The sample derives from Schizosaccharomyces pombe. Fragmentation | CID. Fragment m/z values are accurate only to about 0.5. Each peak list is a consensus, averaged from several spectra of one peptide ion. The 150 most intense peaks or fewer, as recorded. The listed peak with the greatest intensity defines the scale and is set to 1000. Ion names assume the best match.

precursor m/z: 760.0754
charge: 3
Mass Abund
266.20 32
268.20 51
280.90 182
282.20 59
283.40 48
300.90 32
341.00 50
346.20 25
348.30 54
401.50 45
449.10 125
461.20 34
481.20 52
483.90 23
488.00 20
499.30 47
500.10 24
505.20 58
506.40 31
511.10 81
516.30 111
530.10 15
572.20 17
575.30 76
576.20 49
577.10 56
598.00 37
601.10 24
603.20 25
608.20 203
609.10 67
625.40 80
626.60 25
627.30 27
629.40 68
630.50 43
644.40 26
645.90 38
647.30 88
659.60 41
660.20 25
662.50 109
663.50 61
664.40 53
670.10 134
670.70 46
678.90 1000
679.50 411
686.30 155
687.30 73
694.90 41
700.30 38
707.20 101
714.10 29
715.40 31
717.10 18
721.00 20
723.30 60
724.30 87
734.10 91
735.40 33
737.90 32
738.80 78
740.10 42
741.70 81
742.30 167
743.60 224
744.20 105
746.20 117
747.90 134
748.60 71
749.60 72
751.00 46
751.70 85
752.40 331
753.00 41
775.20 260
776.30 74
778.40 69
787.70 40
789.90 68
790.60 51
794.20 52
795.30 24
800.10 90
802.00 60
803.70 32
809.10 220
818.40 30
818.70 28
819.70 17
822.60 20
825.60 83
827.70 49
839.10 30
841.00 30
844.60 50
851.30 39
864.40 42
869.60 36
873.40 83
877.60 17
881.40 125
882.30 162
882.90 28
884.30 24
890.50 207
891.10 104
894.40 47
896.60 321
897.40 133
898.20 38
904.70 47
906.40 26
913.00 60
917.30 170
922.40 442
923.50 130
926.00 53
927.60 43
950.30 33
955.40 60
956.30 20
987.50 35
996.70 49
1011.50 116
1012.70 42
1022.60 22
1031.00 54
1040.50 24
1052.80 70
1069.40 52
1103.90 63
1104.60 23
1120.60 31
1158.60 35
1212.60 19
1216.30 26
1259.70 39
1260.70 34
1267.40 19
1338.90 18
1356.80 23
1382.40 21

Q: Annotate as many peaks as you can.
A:
- y4, 516.30
- b11-H2O^2, 625.40
- y5, 629.40
- b6, 662.50
- b6 isotope, 663.50
- y12^2, 678.90
- y6, 686.30
- y6 isotope, 687.30
- y13-H2O^2, 743.60
- y13^2, 752.40
- b7, 775.20
- b7 isotope, 776.30
- y14-H2O^2, 800.10
- y14^2, 809.10
- b15^2, 825.60
- y15^2, 890.50
- y8, 896.60
- y8 isotope, 897.40
- b8, 922.40
- b8 isotope, 923.50
- y9, 1011.50
- b10, 1120.60
- y10, 1158.60
- y11, 1259.70
- y11 isotope, 1260.70
- y12, 1356.80

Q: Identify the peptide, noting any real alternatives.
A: AQDLAYLFPTFDPLGLDLLR
Probability: 0.99

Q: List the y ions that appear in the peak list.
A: y4, y5, y6, y8, y9, y10, y11, y12, y13, y14 and y15.

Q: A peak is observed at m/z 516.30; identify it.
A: The signal at m/z 516.30 is annotated y4: the last 4 residues (DLLR), charge 1+.

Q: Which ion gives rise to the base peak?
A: Assignment for m/z 678.90: y12^2, i.e. the last 12 residues (PTFDPLGLDLLR), charge 2+.

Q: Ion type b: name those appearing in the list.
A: b6, b7, b8, b10 and b15.